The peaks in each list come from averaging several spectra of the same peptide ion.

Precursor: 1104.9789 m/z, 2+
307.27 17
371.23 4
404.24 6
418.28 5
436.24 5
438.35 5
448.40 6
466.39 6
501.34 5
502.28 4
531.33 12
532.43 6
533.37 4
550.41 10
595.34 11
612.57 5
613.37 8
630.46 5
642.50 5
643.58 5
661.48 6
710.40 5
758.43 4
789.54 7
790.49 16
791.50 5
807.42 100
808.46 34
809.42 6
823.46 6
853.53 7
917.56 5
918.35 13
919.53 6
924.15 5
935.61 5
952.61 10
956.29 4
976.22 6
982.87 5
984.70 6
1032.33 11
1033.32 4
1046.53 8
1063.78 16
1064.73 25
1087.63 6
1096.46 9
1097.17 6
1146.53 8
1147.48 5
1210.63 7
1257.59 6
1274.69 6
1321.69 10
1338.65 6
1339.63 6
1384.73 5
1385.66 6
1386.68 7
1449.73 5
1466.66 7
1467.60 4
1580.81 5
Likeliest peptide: QLGPSM(+15.99)IQQM(+15.99)QQPC(+57.02)NEC(+57.02)K
Posterior probability: 0.99
Other possibilities: n/a
Modifications: oxidation on M6, oxidation on M10, carbamidomethylation on C14 and carbamidomethylation on C17; Chemical formula: C87H145N27O32S4; Share of listed intensity explained: 61%; Backbone bonds with an ion: 12 of 17; Order taken from the database: Q1-L2, G3-M6, C17-K18
Identified fragments: 307.27 [y2] | 418.28 [y3-H2O] | 436.24 [y3] | 466.39 [b5-NH3] | 550.41 [y4] | 613.37 [b6-NH3] | 630.46 [b6] | 710.40 [y5] | 790.49 [y12++] | 807.42 [y6] | 808.46 [y6 isotope] | 853.53 [b8-H2O] | 917.56 [y7-H2O] | 918.35 [y7-NH3] | 919.53 [y7-NH3 isotope] | 935.61 [y7] | 984.70 [y16++] | 1032.33 [y17-H2O++] | 1046.53 [y8-NH3] | 1146.53 [b10] | 1147.48 [b10 isotope] | 1210.63 [y9] | 1257.59 [b11-NH3] | 1274.69 [b11] | 1321.69 [y10-NH3] | 1338.65 [y10] | 1339.63 [y10 isotope] | 1384.73 [b12-H2O] | 1385.66 [b12-NH3] | 1449.73 [y11-NH3] | 1466.66 [y11] | 1467.60 [y11 isotope]

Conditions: Organism(s): Zea mays. Fragmented using HCD. Fragment tolerance: 0.5 m/z.